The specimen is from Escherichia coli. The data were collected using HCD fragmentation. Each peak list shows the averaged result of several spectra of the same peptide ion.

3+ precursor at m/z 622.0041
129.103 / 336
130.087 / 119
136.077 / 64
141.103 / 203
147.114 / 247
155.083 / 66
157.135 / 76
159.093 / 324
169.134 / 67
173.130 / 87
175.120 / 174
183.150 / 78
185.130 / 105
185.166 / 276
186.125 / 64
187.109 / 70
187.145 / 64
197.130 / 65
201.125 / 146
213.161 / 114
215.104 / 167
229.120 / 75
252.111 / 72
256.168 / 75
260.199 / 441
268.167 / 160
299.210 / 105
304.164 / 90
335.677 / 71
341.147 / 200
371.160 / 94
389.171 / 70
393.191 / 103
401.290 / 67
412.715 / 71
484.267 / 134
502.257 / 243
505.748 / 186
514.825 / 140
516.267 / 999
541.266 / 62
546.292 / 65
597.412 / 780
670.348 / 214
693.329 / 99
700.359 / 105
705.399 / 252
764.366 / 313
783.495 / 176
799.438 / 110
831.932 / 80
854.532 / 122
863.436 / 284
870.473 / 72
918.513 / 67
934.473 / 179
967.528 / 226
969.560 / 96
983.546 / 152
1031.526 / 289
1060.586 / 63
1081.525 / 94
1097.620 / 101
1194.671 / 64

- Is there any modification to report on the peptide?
  None to report.

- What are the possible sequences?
  HNHLPAPGADAWPVLIR
Confidence: 99%

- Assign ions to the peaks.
    175.120 y(1)
  401.290 y(3)
  597.412 y(5)
  299.210 y(5)(2+)
  783.495 y(6)
  854.532 y(7)
  969.560 y(8)
  1097.620 y(10)
  1194.671 y(11)
  252.111 b(2)
  389.171 b(3)
  502.257 b(4)
  670.348 b(6)
  335.677 b(6)(2+)
  412.715 b(8)(2+)
  505.748 b(10)(2+)
  1081.525 b(11)
  541.266 b(11)(2+)
  371.160 b(3)-H2O
  341.147 internal PGAD
  159.093 immonium W

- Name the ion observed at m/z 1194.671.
  m/z 1194.671 = y(11); the last 11 residues (PGADAWPVLIR), charge 1+.

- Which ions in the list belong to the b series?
  b2, b3, b4, b6, b8, b10 and b11.

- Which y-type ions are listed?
  y1, y3, y5, y6, y7, y8, y10 and y11.